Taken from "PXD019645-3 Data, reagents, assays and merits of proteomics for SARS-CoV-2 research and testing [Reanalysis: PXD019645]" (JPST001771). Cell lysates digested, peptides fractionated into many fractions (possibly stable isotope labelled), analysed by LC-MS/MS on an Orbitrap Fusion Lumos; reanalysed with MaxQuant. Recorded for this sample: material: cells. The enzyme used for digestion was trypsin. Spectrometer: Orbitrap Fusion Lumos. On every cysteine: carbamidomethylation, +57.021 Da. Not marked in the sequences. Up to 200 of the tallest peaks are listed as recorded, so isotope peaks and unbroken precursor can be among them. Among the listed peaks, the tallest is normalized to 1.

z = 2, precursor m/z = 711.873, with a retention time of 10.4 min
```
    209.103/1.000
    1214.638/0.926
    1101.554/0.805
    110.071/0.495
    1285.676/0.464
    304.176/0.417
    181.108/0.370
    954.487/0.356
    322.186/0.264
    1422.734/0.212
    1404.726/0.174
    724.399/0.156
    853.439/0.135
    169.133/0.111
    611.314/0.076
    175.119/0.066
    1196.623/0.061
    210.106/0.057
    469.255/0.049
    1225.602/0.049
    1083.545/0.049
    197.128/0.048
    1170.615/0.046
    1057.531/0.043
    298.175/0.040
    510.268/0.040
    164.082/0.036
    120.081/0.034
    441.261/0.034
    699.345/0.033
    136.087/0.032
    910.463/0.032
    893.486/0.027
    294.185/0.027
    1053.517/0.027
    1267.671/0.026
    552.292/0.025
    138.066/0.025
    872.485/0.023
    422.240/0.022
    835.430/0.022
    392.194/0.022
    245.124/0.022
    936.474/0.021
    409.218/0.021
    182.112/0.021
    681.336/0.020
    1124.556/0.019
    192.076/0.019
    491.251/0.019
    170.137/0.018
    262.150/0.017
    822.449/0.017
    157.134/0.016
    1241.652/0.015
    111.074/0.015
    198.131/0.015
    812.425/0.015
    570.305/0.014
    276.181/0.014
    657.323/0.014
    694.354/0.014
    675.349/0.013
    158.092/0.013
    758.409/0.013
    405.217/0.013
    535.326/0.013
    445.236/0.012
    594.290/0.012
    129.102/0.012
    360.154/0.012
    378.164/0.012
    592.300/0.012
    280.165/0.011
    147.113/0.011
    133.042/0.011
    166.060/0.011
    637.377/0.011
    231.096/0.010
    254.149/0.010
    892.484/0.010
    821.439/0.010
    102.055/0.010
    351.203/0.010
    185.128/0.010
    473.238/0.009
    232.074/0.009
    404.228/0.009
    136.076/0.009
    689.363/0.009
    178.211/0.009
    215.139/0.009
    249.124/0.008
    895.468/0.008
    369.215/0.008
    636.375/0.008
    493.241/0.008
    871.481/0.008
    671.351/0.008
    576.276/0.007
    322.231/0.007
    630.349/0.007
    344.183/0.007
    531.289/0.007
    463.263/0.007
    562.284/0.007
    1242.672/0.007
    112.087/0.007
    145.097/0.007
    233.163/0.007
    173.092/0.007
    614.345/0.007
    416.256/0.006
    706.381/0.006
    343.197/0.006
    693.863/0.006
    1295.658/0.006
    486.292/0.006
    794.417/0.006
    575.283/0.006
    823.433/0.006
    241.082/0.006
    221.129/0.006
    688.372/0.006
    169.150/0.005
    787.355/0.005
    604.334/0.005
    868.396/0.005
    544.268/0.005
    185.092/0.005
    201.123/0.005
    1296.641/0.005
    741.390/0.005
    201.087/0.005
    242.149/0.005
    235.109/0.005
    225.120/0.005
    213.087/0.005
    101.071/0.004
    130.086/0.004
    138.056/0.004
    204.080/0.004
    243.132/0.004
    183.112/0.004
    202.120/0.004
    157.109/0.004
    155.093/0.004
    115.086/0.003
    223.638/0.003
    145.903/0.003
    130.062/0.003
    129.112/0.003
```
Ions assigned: 175.119: y1, 262.150: y2, 409.218: y3, 510.268: y4, 611.314: y5, 724.399: y6, 853.439: y7, 954.487: y8, 1101.554: y9, 1214.638: y10, 1285.676: y11, 209.103: b2, 322.186: b3, 469.255: b4, 570.305: b5, 699.345: b6, 812.425: b7, 157.109: y1-18, 158.092: y1-17, 245.124: y2-17, 392.194: y3-17, 493.241: y4-17, 594.290: y5-17, 706.381: y6-18, 835.430: y7-18, 936.474: y8-18, 1083.545: y9-18, 1196.623: y10-18, 1267.671: y11-18, 304.176: b3-18, 552.292: b5-18, 681.336: b6-18, 794.417: b7-18, 895.468: b8-18, 181.108: a2, 441.261: a4, 671.351: a6, 1422.734: p, 157.134: AI-28 internal, 185.128: AI internal, 197.128: IT-18 internal, 213.087: TE-18 internal, 215.139: IT internal, 221.129: FT-28 internal, 231.096: TE internal, 235.109: FS internal, 243.132: EI internal, 249.124: FT internal, 344.183: TEI internal, 360.154: FTE-18 internal, 378.164: FTE internal, 491.251: IFTE internal, 102.055: immonium E, 110.071: immonium H, 112.087: immonium R-17, 120.081: immonium F, 129.112: immonium R, 111.074: immonium H isotope, 182.112: a2 isotope, 198.131: IT-18 internal isotope, 210.106: b2 isotope
Putative peptide: HAIFTEITTFSR
Reliability: 99%
Modified residues: none
Elemental formula: C65H99N17O19
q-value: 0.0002
Stretches of unproven order: none